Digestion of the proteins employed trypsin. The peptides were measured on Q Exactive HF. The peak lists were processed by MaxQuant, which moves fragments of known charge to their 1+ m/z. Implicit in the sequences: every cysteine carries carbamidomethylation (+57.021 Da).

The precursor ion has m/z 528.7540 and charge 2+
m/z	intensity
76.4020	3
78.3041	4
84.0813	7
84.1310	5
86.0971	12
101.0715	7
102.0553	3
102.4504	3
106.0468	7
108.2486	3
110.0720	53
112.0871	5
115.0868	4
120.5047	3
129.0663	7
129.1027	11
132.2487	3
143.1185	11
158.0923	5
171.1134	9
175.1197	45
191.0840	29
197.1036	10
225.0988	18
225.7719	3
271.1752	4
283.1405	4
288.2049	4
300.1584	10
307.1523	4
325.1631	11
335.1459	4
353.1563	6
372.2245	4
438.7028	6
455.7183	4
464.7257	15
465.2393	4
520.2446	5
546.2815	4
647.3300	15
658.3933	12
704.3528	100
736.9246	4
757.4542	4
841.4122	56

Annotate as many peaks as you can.
101.0715 a2 | 110.0720 immonium H | 112.0871 immonium R-NH3 | 129.0663 b2 | 158.0923 y1-NH3 | 175.1197 y1 | 197.1036 SH-CO internal | 225.0988 SH internal | 325.1631 a4 | 335.1459 b7++ | 353.1563 b4 | 455.7183 y8-H2O++ | 464.7257 y8++ | 520.2446 precursor-NH3++ | 647.3300 y5 | 704.3528 y6 | 841.4122 y7

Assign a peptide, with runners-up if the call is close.
* GASHGCVNVR [99%]